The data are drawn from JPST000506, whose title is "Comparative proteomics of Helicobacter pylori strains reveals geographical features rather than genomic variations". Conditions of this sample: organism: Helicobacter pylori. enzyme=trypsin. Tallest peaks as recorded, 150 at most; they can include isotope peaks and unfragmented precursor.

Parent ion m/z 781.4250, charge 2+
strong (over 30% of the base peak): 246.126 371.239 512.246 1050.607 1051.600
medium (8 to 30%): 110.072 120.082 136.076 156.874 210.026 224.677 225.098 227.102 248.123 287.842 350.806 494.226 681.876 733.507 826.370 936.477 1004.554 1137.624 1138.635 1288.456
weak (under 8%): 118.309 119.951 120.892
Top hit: LSSHSPNLQNIPVR
Confidence in the match: low, 60%
Precursor neutral mass: 1560.835 Da
Peak annotations: [(110.072, "H immonium"), (225.098, "internal SH"), (371.239, "y3"), (494.226, "b5-H2O"), (512.246, "b5"), (1050.607, "y9"), (1137.624, "y10"), (1138.635, "y10 isotope")]